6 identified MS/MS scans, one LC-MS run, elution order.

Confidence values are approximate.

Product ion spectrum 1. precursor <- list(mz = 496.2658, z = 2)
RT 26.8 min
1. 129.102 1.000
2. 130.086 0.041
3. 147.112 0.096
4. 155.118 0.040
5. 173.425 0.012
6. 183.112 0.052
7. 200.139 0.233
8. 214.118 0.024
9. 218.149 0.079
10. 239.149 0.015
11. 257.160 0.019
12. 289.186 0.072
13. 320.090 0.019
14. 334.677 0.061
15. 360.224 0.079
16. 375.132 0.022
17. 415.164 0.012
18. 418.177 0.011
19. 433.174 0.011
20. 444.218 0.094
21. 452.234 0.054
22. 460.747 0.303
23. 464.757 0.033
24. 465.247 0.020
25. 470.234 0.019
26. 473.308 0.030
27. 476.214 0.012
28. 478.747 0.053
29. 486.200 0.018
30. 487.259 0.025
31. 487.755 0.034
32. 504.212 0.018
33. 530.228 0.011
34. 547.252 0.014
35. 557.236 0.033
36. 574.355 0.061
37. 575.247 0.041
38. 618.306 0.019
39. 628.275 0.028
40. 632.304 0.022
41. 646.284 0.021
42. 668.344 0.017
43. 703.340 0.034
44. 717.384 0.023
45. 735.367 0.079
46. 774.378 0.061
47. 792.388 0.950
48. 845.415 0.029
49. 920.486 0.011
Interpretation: AKGC[+58.0055]TIAAAK
Reliability: good
Peak annotations:
129.10,y1-H2O
130.09,y1-NH3
147.11,y1
183.11,b2-NH3
200.14,b2
214.12,internal AAA
218.15,y2
239.15,b3-H2O
257.16,b3
289.19,y3
320.09,internal GC[+58.0055]T
360.22,y4
418.18,b4
433.17,internal GC[+58.0055]TI
452.23,y9-NH3++
460.75,y9++
473.31,y5
487.26,prec-H2O++
487.76,prec-NH3++
574.36,y6
632.30,b6
703.34,b7
735.37,y7
774.38,b8
792.39,y8
845.42,b9
920.49,y9

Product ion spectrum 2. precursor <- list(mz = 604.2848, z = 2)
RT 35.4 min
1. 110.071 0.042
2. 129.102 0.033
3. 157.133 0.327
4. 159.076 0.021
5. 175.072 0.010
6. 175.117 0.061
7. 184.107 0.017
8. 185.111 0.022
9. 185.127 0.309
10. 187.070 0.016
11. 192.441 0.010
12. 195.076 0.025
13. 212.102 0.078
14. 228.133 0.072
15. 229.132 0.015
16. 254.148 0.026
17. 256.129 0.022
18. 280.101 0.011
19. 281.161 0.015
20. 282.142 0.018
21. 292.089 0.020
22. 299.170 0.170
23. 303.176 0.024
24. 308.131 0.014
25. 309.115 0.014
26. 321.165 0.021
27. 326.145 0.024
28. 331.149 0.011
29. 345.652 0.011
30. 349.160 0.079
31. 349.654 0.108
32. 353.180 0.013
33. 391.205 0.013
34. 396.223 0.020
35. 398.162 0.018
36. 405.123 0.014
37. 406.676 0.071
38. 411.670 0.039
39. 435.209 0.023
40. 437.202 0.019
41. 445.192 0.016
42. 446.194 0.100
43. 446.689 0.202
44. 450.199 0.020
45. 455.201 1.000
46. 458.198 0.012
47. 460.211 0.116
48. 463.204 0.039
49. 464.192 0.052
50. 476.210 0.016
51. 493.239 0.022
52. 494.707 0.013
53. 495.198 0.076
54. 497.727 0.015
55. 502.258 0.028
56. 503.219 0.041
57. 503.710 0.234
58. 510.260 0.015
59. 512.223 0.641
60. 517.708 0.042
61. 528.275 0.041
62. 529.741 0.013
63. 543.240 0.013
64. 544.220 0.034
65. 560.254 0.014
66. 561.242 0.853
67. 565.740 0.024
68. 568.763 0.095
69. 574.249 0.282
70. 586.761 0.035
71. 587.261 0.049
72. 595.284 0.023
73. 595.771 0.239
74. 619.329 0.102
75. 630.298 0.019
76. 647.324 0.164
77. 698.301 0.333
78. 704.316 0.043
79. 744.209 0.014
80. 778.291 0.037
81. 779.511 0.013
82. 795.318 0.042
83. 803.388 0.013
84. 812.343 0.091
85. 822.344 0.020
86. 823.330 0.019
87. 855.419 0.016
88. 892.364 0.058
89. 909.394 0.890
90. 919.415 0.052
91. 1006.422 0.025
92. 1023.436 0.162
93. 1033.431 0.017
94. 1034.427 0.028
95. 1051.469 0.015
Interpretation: ALNPNHPC[+58.0055]QR
Reliability: good
Peak annotations:
110.07,imm H
157.13,a2
175.12,y1
184.11,internal NP-CO
185.13,b2
212.10,internal NP
228.13,internal LN
281.16,b3-H2O
282.14,b3-NH3
299.17,b3
303.18,y2
326.15,internal NPN
349.16,internal PNH
349.65,y5++
396.22,b4
398.16,y6-NH3++
406.68,y6++
446.69,y7-NH3++
455.20,y7++
463.20,internal NPNH
464.19,y3
493.24,b5-NH3
503.71,y8-NH3++
510.26,b5
512.22,y8++
544.22,y4-NH3
560.25,y9-NH3++
561.24,y4
568.76,y9++
595.77,prec-NH3++
619.33,a6
630.30,b6-NH3
647.32,b6
698.30,y5
795.32,y6-NH3
812.34,y6
892.36,y7-NH3
909.39,y7
1023.44,y8

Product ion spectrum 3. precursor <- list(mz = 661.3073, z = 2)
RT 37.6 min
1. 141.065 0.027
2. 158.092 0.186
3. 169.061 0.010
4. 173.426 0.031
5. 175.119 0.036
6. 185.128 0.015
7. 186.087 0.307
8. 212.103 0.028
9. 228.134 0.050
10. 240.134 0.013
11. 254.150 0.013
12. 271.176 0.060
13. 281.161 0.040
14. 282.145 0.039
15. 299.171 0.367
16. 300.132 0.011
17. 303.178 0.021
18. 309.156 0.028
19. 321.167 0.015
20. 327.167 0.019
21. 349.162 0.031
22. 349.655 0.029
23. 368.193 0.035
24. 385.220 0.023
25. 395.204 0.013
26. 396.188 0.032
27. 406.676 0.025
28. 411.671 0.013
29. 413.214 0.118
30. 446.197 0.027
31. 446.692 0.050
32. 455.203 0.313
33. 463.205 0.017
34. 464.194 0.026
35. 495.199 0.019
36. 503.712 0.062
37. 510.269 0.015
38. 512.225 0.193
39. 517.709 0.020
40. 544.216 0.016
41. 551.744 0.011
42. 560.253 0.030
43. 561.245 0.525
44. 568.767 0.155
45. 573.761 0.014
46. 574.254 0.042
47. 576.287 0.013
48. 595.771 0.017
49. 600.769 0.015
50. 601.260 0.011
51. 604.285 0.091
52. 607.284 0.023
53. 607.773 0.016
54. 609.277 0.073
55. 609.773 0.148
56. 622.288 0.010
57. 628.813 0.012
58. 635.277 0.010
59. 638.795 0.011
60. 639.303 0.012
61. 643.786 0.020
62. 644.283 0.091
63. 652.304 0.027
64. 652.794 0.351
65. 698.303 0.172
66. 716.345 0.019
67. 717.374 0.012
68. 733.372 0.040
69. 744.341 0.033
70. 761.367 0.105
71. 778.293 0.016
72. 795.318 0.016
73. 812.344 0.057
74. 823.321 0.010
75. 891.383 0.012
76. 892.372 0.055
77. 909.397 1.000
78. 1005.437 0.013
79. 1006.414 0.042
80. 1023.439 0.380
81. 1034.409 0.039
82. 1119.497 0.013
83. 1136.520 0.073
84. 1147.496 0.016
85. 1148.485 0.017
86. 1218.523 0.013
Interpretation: NALNPNHPC[+58.0055]QR
Reliability: good
Peak annotations:
158.09,a2
169.06,b2-NH3
175.12,y1
185.13,internal AL
186.09,b2
212.10,internal NP
228.13,internal LN
271.18,a3
281.16,b3-H2O
282.15,b3-NH3
299.17,b3
303.18,y2
349.16,internal PNH
349.66,y5++
385.22,a4
395.20,b4-H2O
396.19,b4-NH3
406.68,y6++
413.21,b4
446.69,y7-NH3++
455.20,y7++
463.21,internal NPNH
464.19,y3
503.71,y8-NH3++
510.27,b5
512.23,y8++
544.22,y4-NH3
560.25,y9-NH3++
561.25,y4
568.77,y9++
574.25,b10++
595.77,y10-NH3++
604.29,y10++
607.28,b6-NH3
652.30,prec-H2O++
652.79,prec-NH3++
698.30,y5
733.37,a7
744.34,b7-NH3
761.37,b7
795.32,y6-NH3
812.34,y6
892.37,y7-NH3
909.40,y7
1006.41,y8-NH3
1023.44,y8
1119.50,y9-NH3
1136.52,y9
1147.50,b10

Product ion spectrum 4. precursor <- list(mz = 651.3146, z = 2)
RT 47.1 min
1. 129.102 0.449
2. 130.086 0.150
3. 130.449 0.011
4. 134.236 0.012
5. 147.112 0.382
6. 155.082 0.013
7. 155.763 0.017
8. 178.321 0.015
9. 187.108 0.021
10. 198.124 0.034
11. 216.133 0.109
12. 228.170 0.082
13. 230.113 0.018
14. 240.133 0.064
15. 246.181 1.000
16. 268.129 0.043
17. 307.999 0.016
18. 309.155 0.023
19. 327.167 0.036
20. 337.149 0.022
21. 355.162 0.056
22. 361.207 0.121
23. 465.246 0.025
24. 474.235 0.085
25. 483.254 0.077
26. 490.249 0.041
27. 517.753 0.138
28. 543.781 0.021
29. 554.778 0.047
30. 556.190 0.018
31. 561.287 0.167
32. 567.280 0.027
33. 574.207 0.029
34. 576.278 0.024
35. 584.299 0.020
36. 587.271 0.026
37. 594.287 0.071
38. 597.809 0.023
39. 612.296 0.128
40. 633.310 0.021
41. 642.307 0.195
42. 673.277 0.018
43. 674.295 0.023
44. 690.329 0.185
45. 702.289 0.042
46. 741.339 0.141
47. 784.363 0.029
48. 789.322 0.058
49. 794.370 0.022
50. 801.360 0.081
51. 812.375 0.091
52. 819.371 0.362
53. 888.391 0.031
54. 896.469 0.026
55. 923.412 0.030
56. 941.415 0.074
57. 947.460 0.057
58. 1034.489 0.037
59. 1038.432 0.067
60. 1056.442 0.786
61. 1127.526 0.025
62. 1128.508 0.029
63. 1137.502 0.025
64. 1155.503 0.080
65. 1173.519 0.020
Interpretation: (-17.03)-QGVSKEEAEDVK
Reliability: firm
Explained intensity: 90%
Order not fixed by the main ion series: Q1-G2
Peak annotations:
129.10,y1-H2O
130.09,y1-NH3
147.11,y1
187.11,internal VS
198.12,internal SK-H2O
216.13,internal SK
228.17,y2-H2O
240.13,a3
246.18,y2
268.13,b3
327.17,a4
337.15,b4-H2O
355.16,b4
361.21,y3
465.25,b5-H2O
474.24,y8++
483.25,b5
490.25,y4
517.75,y9++
561.29,y5
567.28,y10++
584.30,a6
594.29,b6-H2O
612.30,b6
642.31,prec-H2O++
690.33,y6
741.34,b7
794.37,b8-H2O
801.36,y7-H2O
812.38,b8
819.37,y7
923.41,b9-H2O
941.42,b9
947.46,y8
1034.49,y9
1038.43,b10-H2O
1056.44,b10
1137.50,b11-H2O
1155.50,b11

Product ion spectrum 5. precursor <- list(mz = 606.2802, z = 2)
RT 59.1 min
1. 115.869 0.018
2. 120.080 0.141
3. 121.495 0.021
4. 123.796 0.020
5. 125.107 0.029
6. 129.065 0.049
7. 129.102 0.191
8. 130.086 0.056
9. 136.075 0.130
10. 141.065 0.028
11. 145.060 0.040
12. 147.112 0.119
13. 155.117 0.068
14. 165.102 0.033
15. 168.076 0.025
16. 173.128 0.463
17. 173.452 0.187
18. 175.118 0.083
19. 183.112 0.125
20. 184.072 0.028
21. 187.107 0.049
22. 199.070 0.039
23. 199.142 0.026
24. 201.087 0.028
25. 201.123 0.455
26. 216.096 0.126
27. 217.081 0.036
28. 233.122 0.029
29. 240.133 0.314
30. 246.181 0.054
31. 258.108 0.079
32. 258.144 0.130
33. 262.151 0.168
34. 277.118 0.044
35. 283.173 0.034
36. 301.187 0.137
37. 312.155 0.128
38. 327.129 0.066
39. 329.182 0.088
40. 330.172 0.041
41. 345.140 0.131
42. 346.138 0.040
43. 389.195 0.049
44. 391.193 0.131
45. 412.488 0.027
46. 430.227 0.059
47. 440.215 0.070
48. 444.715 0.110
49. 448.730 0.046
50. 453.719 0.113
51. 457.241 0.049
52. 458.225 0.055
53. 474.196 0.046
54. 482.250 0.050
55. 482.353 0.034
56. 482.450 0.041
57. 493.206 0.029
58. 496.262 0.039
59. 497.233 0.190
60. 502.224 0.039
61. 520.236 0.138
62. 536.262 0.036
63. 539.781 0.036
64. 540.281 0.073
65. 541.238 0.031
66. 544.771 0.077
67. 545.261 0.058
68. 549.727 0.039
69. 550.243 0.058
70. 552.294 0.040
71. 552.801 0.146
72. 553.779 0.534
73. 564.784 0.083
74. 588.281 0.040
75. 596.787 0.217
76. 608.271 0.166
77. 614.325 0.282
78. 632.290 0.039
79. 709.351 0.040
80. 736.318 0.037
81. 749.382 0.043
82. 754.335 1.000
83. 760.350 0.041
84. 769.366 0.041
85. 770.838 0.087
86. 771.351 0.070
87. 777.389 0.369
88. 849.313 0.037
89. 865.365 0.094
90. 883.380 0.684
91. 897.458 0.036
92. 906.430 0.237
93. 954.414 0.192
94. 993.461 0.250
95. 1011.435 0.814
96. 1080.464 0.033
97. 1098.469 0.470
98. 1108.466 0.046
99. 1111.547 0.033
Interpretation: LSGAEFSEESR
Reliability: firm
Explained intensity: 54%
Order not fixed by the main ion series: F6-S7
Peak annotations:
120.08,imm F
129.07,internal GA
145.06,internal SG
173.13,a2
175.12,y1
183.11,b2-H2O
199.07,internal SE-H2O
201.09,internal AE
201.12,b2
216.10,internal SGA
217.08,internal SE
240.13,b3-H2O
258.11,internal GAE
258.14,b3
262.15,y2
277.12,internal EF
301.19,a4
329.18,b4
345.14,internal SGAE
391.19,y3
430.23,a5
440.22,b5-H2O
458.23,b5
502.22,y4-H2O
520.24,y4
736.32,y6-H2O
754.34,y6
865.37,y7-H2O
883.38,y7
954.41,y8
1011.44,y9
1080.46,y10-H2O
1098.47,y10

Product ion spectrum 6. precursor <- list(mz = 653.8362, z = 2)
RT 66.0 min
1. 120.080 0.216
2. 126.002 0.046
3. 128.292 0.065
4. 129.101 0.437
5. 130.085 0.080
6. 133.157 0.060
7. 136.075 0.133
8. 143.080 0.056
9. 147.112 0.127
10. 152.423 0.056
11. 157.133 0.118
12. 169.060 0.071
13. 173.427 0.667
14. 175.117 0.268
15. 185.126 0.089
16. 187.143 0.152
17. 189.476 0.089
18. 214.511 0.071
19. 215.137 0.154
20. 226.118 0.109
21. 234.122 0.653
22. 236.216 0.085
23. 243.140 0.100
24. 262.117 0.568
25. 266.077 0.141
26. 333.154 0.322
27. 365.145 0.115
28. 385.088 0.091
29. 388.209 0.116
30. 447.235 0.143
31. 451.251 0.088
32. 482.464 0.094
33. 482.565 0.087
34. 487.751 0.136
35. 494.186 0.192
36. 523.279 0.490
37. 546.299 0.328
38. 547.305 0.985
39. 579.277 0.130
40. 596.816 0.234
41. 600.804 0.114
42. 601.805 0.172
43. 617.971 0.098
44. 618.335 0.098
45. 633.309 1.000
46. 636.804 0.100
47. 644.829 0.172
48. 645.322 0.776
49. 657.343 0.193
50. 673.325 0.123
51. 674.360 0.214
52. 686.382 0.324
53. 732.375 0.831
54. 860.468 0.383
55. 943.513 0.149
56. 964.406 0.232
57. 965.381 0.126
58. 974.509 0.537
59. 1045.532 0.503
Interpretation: NFANKVWNASR
Reliability: firm
Explained intensity: 53%
Order not fixed by the main ion series: none
Peak annotations:
120.08,imm F
175.12,y1
234.12,a2
262.12,b2
333.15,b3
447.24,y4
487.75,b8++
523.28,y9++
596.82,y10++
633.31,y5
644.83,prec-H2O++
645.32,prec-NH3++
657.34,b6-NH3
674.36,b6
732.38,y6
860.47,y7
974.51,y8
1045.53,b9

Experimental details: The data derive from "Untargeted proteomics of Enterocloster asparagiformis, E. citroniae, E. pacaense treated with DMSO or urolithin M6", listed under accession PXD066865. Recorded for this sample: material: cell lysate; treatment: vehicle (DMSO); time: 4 h. Proteolysis: trypsin. MS used: Orbitrap Fusion.